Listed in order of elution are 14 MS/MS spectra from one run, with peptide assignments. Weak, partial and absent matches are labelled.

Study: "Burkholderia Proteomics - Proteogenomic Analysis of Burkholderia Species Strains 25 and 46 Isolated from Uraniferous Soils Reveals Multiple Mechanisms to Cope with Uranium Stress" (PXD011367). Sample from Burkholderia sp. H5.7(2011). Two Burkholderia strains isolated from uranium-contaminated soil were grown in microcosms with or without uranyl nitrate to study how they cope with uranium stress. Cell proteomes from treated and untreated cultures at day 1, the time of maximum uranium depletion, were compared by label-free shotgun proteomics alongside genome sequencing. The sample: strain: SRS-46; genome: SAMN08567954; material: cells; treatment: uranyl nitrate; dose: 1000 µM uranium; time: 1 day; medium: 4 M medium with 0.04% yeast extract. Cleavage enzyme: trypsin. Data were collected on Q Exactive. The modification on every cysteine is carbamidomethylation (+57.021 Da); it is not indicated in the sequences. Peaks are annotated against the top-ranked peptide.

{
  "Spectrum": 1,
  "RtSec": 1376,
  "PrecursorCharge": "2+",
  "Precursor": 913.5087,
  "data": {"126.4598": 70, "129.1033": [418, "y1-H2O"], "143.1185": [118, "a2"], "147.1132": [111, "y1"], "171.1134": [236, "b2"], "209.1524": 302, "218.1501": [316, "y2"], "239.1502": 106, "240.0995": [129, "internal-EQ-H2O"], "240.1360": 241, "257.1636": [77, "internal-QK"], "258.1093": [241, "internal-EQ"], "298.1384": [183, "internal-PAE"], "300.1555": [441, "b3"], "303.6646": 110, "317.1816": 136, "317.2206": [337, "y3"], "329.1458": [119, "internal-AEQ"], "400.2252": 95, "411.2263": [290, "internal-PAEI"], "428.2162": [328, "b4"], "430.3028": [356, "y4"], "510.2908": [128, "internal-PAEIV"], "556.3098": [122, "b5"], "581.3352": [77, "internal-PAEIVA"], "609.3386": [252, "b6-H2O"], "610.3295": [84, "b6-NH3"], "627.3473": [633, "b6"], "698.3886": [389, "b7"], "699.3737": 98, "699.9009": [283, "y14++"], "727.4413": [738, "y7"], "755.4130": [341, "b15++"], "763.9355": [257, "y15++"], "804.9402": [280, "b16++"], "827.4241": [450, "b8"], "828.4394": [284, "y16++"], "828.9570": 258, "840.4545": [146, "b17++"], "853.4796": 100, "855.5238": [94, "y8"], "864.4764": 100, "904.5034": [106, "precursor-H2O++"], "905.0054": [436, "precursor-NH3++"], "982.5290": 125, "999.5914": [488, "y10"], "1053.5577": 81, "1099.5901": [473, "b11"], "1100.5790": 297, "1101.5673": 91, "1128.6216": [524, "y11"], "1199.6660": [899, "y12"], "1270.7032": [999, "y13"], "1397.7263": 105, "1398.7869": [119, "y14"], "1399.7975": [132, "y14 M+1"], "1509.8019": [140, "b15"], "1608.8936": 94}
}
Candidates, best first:
* VAEQKAAESGKPAEIVAK | 99%
PTMs: none
Chemical formula: C79H136N22O27
Share of listed intensity explained: 84%
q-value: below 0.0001

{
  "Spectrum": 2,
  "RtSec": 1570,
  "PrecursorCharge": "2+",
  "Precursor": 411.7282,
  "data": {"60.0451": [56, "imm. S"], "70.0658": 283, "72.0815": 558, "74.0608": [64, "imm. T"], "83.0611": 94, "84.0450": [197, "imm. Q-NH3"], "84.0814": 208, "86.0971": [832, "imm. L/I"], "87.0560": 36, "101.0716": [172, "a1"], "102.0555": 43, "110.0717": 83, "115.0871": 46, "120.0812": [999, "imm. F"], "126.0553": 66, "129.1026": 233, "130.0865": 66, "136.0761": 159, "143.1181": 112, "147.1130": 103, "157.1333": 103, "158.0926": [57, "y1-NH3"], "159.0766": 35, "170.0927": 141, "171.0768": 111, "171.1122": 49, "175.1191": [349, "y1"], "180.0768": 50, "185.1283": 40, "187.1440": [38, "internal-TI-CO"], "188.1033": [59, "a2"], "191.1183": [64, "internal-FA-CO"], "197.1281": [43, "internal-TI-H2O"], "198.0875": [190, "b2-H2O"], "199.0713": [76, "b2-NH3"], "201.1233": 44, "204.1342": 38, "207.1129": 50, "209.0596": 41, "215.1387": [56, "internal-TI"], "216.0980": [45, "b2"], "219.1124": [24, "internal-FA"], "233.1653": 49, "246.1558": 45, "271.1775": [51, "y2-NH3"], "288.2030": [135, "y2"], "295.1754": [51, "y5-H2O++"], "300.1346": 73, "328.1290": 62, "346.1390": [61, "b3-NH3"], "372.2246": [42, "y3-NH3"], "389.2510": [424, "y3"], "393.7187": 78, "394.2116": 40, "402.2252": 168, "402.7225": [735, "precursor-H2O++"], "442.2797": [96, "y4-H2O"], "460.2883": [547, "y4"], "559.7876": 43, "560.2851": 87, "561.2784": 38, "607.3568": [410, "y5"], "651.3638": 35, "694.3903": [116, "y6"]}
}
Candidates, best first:
* QSFATIR | 99%
PTMs: none
Chemical formula: C36H59N11O11
Share of listed intensity explained: 63%
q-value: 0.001

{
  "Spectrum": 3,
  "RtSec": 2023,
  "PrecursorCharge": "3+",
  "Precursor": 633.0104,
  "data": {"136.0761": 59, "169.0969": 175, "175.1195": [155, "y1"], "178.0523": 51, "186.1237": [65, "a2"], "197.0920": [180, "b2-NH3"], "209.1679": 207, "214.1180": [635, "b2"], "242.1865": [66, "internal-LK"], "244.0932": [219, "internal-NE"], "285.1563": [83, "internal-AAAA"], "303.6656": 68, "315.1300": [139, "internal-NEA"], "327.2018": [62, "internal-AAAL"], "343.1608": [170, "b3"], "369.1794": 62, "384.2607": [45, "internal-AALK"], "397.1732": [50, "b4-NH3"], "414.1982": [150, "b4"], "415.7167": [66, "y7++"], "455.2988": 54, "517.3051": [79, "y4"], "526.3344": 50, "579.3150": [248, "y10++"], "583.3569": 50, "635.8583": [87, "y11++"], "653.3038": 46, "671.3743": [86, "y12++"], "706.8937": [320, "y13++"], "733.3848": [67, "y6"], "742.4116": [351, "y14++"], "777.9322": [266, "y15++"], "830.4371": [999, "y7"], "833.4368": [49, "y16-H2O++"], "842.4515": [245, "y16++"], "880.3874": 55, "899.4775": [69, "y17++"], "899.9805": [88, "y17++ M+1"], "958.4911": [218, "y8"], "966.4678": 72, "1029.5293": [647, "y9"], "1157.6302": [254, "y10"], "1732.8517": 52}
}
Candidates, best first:
* VNEAAAALKAQPSELTQR | 99%
PTMs: none
Chemical formula: C80H137N25O28
Share of listed intensity explained: 86%
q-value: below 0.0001

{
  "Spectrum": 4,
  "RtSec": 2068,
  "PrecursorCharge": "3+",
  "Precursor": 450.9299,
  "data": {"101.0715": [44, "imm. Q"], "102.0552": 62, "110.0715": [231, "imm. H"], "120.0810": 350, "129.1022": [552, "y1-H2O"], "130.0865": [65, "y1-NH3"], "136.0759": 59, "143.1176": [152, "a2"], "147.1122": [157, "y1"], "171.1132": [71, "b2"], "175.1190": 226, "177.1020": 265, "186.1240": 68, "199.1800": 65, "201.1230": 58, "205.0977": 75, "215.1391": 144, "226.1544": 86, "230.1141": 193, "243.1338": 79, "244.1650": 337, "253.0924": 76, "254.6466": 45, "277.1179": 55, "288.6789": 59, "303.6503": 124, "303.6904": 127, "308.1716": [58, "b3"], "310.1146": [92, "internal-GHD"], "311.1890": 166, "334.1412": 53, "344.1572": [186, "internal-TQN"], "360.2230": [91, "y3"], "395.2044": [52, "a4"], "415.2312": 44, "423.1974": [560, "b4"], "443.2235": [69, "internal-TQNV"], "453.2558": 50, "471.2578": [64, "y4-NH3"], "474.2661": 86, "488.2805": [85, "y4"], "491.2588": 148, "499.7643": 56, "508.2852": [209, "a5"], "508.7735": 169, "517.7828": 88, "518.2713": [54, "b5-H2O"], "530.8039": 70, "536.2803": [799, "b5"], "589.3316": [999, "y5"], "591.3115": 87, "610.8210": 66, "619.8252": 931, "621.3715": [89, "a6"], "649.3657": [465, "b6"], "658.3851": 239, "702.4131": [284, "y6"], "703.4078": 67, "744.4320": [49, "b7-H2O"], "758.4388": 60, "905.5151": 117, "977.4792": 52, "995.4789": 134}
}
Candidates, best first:
* IGHDILITQNVK | 99%
PTMs: none
Chemical formula: C60H103N17O18
Share of listed intensity explained: 51%
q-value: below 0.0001

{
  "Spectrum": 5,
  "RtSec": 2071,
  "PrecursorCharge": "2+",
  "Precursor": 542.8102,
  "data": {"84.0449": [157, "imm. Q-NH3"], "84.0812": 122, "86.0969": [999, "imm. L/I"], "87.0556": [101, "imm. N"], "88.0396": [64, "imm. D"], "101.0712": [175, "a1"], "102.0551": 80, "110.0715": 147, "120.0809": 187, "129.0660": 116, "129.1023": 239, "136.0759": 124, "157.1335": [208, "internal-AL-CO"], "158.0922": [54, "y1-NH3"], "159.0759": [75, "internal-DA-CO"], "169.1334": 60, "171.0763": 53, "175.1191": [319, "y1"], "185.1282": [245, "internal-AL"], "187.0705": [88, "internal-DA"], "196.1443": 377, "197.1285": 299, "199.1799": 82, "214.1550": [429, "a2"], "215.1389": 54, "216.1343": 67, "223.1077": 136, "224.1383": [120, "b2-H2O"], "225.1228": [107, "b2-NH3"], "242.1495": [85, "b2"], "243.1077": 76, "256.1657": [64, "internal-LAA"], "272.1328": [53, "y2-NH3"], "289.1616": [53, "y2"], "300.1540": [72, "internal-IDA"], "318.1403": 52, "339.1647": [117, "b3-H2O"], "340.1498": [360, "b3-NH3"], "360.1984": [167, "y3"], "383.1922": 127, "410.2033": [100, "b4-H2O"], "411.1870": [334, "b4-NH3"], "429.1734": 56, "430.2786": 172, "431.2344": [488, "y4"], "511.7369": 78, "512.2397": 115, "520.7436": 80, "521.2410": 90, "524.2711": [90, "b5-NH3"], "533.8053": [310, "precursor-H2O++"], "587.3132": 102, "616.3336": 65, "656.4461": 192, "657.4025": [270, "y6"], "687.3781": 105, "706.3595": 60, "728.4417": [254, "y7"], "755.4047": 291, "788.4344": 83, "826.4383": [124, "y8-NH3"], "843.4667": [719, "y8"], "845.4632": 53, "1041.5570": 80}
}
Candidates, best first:
* QIDALLAANR | 99%
PTMs: none
Chemical formula: C46H81N15O15
Share of listed intensity explained: 63%
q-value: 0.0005

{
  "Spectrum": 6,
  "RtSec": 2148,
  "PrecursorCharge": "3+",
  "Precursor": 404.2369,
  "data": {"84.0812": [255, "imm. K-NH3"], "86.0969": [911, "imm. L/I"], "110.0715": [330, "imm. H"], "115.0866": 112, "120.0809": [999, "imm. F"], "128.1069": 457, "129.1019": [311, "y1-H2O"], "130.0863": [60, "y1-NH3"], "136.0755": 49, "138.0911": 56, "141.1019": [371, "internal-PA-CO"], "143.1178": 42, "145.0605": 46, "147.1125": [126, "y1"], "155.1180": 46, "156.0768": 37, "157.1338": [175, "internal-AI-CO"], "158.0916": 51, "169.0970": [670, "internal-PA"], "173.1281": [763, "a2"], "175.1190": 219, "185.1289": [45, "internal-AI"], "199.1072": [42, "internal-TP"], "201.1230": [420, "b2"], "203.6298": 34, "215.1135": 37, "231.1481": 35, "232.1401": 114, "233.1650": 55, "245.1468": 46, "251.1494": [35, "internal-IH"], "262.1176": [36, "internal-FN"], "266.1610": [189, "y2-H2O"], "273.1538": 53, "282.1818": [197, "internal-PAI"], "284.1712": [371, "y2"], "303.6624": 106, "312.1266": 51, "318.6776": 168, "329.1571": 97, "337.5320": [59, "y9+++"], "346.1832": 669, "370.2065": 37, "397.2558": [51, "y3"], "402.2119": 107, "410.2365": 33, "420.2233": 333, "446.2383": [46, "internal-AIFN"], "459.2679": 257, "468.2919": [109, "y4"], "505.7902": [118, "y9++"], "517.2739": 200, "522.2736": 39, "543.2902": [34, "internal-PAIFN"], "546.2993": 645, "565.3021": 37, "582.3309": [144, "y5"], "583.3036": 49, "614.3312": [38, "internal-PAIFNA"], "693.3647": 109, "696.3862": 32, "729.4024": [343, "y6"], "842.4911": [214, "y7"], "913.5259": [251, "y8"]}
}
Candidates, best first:
* VTPAIFNAIHK | 99%
PTMs: none
Chemical formula: C57H91N15O14
Share of listed intensity explained: 63%
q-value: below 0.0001
Probably co-isolated: SGKFPFSINGR, charge 3, m/z 403.88; its peaks: 145.0605 (b2); 175.1190 (y1); 232.1401 (y2); 273.1538 (b3); 346.1832 (y3); 420.2233 (b4); 459.2679 (y4); 517.2739 (b5); 546.2993 (y5); 693.3647 (y6)

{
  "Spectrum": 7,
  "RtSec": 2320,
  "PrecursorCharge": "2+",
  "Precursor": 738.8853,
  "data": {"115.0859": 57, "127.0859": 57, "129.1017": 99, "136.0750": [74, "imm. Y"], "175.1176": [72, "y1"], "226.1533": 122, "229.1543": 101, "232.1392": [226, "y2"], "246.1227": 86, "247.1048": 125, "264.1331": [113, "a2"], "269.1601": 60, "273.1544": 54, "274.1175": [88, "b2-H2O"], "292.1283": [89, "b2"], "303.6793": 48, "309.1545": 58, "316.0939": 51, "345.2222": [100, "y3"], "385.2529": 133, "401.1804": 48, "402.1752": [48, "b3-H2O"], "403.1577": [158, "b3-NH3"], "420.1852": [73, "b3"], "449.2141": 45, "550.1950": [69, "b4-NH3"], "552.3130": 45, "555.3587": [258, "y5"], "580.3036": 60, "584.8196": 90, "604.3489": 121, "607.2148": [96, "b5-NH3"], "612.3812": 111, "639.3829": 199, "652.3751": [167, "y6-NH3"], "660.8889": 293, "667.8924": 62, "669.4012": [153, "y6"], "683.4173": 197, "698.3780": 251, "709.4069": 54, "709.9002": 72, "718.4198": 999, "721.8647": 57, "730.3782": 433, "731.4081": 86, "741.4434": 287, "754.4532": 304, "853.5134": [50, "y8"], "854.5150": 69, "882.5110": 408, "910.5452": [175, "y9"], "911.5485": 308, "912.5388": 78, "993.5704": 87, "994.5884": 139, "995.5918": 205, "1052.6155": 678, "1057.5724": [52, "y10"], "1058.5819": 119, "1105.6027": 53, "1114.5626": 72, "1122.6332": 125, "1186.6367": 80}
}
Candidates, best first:
* QYQM[Oxidation]GLANPLLGR | 99%
PTMs: oxidation on M4
Chemical formula: C64H105N19O19S
Share of listed intensity explained: 22%
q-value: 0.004
Source protein: Cytochrome C (WJ33_27360, A0A103RD79)
Position in protein: 72-84

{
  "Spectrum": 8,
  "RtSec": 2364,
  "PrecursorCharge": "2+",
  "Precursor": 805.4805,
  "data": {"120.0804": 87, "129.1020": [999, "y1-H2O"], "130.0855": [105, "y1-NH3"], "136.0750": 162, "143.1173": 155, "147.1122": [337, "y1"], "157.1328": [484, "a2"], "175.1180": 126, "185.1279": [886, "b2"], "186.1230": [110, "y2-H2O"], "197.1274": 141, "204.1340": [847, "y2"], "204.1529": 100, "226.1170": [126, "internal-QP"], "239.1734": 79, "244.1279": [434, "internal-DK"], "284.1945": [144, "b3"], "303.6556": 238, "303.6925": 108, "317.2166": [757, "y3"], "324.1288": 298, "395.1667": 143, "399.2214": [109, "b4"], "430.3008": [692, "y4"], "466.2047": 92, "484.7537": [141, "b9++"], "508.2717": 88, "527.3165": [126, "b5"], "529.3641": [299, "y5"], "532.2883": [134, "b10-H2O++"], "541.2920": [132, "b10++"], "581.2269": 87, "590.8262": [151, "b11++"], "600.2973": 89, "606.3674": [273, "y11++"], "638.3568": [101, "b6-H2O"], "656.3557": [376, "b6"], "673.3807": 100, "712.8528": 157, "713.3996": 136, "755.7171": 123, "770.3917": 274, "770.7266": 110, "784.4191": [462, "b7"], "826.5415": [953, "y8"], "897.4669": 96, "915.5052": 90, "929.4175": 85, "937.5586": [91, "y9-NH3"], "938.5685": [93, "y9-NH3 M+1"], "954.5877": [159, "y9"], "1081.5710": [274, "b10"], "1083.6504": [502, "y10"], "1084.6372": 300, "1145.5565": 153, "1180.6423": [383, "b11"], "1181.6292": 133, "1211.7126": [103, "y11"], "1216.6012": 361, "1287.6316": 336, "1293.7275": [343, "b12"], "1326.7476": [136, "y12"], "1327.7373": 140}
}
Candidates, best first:
* ALVDKEQPSLVILGK | 99%
PTMs: none
Chemical formula: C73H128N18O22
Share of listed intensity explained: 71%
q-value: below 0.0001

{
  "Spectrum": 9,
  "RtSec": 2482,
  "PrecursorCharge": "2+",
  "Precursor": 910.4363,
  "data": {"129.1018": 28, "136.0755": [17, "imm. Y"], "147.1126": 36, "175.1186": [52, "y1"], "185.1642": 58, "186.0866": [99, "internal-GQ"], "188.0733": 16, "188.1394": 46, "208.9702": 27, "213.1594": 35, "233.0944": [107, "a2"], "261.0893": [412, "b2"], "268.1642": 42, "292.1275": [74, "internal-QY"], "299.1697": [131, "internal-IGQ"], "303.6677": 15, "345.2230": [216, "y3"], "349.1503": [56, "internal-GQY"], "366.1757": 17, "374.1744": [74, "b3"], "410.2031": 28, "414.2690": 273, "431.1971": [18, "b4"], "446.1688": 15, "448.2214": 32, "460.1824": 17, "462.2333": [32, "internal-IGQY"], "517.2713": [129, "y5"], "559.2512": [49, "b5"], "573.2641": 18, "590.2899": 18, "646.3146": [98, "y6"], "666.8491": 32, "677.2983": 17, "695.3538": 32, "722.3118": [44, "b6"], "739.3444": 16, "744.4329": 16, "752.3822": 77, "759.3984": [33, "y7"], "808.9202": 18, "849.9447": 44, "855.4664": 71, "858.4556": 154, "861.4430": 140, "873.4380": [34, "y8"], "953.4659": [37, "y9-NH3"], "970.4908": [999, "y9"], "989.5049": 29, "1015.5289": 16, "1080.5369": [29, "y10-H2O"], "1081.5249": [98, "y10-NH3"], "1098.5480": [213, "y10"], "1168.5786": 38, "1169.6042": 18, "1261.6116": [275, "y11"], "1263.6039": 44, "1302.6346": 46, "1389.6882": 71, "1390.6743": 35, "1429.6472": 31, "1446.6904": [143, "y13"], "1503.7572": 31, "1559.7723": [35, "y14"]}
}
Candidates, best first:
* MEIGQYQPNLEGDGLR | 99%
PTMs: none
Chemical formula: C77H122N22O27S
Share of listed intensity explained: 67%
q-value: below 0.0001

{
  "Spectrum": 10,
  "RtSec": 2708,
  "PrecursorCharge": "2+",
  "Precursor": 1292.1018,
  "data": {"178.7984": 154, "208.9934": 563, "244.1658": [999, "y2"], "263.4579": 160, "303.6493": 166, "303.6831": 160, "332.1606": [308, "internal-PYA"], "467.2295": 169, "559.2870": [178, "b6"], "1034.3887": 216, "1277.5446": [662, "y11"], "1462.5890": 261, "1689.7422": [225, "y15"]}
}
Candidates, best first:
* GAVPYAYTANLGQPDEDDYDAIPK | 60%

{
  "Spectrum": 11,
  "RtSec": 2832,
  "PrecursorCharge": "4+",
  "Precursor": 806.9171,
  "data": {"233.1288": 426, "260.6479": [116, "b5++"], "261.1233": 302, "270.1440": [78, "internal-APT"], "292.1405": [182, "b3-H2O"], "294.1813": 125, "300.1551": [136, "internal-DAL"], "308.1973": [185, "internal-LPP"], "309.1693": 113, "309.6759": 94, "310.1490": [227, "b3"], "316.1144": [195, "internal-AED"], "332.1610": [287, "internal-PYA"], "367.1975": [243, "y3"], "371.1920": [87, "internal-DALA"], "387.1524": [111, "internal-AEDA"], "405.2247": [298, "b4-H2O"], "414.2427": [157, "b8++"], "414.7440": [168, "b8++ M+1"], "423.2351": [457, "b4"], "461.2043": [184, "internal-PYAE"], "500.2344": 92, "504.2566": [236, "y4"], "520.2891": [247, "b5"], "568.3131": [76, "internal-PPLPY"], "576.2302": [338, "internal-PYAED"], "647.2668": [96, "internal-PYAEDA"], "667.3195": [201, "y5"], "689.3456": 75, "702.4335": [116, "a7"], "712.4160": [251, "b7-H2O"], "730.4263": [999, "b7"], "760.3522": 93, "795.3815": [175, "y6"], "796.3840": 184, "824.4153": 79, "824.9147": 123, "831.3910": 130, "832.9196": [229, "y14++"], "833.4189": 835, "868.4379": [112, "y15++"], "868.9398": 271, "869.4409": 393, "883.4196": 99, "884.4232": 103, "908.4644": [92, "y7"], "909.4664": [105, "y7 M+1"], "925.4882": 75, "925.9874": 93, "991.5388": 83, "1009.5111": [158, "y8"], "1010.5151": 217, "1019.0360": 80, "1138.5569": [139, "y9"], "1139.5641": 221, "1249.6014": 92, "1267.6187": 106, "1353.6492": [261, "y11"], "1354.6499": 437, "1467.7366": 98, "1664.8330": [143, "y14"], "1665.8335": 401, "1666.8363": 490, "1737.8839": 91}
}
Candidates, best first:
* AHTLPPLPYAEDALAPTISQETIQYHYGK | 99%
PTMs: none
Chemical formula: C148H222N36O45
Share of listed intensity explained: 54%
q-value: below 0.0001

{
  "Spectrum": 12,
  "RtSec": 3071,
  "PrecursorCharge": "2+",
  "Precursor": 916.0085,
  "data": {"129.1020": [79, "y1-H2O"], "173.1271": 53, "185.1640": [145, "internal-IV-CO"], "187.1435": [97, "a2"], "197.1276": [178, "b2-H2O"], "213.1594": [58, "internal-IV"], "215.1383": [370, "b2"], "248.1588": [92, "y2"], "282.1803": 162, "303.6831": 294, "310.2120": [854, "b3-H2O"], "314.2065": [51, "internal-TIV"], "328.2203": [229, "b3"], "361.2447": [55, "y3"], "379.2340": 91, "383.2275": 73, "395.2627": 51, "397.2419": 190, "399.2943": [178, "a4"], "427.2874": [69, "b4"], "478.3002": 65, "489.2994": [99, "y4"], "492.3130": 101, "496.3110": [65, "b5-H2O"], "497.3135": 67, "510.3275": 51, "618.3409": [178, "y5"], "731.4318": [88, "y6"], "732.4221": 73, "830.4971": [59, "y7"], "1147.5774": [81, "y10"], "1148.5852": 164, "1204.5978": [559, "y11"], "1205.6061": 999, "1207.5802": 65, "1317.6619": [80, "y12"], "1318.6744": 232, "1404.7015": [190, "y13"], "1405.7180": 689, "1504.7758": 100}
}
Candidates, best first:
* LTIVSIGSDDVIEQITK | 99%
PTMs: none
Chemical formula: C80H139N19O29
Share of listed intensity explained: 52%
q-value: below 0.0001

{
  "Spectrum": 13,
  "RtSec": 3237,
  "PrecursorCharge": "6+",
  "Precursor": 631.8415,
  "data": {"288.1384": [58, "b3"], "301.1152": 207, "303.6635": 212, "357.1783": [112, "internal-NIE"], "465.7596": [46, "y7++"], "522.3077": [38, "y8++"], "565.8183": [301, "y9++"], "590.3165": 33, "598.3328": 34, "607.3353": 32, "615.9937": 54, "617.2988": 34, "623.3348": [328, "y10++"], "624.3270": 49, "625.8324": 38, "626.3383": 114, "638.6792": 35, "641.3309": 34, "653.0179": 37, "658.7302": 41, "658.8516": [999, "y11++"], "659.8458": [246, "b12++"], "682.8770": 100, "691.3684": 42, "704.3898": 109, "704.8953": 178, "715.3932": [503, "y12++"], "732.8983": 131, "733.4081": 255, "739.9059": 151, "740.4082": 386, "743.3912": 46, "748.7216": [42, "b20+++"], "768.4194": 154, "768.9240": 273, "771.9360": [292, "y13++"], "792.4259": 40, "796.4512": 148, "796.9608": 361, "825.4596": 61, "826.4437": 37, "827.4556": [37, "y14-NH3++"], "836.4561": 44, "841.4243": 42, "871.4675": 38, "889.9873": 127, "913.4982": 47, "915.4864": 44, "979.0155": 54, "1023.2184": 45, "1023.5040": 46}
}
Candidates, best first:
* MGVPVHVNIEEIRKPETDAQLIADSITQQLERR | 90%
PTMs: none
Chemical formula: C162H273N49O53S
Share of listed intensity explained: 43%
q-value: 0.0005

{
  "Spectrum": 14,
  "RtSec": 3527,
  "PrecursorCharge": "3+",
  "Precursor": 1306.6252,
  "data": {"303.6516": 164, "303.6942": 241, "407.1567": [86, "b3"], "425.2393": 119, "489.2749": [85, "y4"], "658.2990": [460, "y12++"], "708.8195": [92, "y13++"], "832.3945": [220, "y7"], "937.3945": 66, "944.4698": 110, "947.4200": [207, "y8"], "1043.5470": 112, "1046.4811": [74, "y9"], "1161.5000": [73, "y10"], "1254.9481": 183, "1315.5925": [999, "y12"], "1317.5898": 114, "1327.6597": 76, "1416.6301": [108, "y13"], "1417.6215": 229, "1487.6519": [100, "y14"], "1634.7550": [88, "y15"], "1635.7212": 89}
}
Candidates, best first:
* QYDPVVDLVQAVTADNYFGSTFATPGDVDNNDNSLR | 90%
PTMs: none
Chemical formula: C170H253N45O62
Share of listed intensity explained: 63%
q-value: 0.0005
Source protein: Porin (VL15_30650, A0A0J5WLK4)
Position in protein: 119-154